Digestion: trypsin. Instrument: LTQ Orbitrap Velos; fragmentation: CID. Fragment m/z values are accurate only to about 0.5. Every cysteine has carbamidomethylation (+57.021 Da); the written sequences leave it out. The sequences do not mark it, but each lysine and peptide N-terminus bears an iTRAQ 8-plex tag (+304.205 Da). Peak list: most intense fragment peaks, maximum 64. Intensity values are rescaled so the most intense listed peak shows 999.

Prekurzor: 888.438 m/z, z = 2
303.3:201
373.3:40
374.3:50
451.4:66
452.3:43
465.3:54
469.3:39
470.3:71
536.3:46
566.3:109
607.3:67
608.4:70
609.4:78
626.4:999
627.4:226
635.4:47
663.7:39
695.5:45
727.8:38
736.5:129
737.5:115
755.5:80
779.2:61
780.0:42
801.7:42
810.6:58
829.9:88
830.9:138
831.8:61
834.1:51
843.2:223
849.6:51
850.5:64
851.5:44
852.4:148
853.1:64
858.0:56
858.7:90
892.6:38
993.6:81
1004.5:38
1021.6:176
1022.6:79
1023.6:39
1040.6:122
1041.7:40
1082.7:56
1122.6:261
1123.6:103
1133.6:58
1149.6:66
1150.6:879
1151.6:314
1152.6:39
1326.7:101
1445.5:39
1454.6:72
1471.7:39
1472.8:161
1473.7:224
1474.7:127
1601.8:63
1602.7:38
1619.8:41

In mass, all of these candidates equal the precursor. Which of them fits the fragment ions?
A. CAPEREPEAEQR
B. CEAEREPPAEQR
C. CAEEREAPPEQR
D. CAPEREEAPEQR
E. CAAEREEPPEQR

Which one? E, CAAEREEPPEQR. Series b and y, matched ions: 8 for A, 6 for B, 9 for C, 8 for D and 15 for E.

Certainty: 0.99
Annotation: 303.3 = y2, 465.3 = b1, 536.3 = b2, 607.3 = b3, 608.4 = y5-H2O, 609.4 = y5-NH3, 626.4 = y5, 627.4 = y5 13C, 736.5 = b4, 755.5 = y6, 892.6 = b5, 993.6 = a6, 1004.5 = b6-NH3, 1021.6 = b6, 1040.6 = y8, 1041.7 = y8 13C, 1122.6 = a7, 1133.6 = b7-NH3, 1150.6 = b7, 1151.6 = b7 13C, 1326.7 = b9-H2O, 1473.7 = b10, 1474.7 = b10 13C, 1601.8 = b11, 1602.7 = b11 13C